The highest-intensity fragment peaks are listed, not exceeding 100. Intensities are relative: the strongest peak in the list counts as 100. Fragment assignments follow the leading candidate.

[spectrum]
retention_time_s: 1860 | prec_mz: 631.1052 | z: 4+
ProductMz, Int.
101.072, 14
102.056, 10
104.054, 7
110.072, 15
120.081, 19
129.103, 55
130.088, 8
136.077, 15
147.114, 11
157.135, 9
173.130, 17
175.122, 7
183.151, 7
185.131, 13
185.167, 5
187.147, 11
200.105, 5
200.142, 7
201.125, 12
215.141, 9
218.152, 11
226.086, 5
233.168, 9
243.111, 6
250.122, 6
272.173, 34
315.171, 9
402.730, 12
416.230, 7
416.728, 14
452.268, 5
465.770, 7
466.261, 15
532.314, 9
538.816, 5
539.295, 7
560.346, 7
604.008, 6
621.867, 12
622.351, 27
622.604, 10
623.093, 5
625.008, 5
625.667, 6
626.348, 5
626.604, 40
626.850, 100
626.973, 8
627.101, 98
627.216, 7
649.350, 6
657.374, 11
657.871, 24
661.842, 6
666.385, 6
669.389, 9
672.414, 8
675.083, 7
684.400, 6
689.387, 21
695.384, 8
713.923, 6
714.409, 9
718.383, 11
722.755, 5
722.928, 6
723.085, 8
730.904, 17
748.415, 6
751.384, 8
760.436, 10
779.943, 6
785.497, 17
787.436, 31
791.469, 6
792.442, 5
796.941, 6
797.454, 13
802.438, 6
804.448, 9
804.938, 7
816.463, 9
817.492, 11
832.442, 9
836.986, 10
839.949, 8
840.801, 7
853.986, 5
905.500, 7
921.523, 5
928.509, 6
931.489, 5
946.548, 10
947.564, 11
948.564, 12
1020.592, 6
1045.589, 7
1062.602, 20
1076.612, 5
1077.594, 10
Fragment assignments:
147.114,y1 +K
218.152,y2 +A
560.346,y5 +TLQ
689.387,y6 +E
817.492,y7 +K
946.548,y8 +E
539.295,y9^2 +M
695.384,y12^2 +QAL
730.904,y13^2 +A
787.436,y14^2 +I
836.986,y15^2 +V
905.500,y16^2 +H
604.008,y16^3
684.400,y18^3 +KL
722.755,y19^3 +D
760.436,y20^3 +L
243.111,b2 +QN
666.385,b12^2
722.928,b13^2 +L
792.442,b21^3
129.103,y1-H2O
130.088,y1-NH3
200.142,y2-H2O
201.125,y2-NH3
928.509,y8-H2O
226.086,b2-NH3
832.442,b7-NH3
416.230,b7-H2O^2
416.728,b7-NH3^2
931.489,b8-NH3
465.770,b8-H2O^2
466.261,b8-NH3^2
621.867,b11-H2O^2
622.351,b11-NH3^2
657.374,b12-H2O^2
657.871,b12-NH3^2
713.923,b13-H2O^2
714.409,b13-NH3^2
779.943,b14-NH3^2
101.072,a1
626.604,p-H2O^4
626.850,p-NH3^4
157.135,IA-CO internal
185.131,IA internal
187.147,TL-CO internal
200.105,AQ internal
215.141,TL internal
102.056,imm(E)
104.054,imm(M)
110.072,imm(H)
627.101,p-NH3^4 M+1
723.085,y19^3 M+1
Candidates:
  QNLDKLHVIAQALMEKETLQAK (99%)
Modifications: none | Calculated monoisotopic mass: 2520.3734 Da | Mass error: +7.2 ppm | Backbone bonds with an ion: 16 of 21 | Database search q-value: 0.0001

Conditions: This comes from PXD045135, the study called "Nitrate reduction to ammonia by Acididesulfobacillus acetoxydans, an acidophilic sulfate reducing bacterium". Source species: Acididesulfobacillus acetoxydans. Sample details: strain: DSM 29876; material: cells; medium: anoxic basal medium with glycerol and yeast extract; time: mid-exponential phase; treatment: nitrate as electron acceptor (20 mM nitrate). Protein digestion was performed with trypsin. Acquisition details: instrument Orbitrap Exploris 480, fragmentation HCD.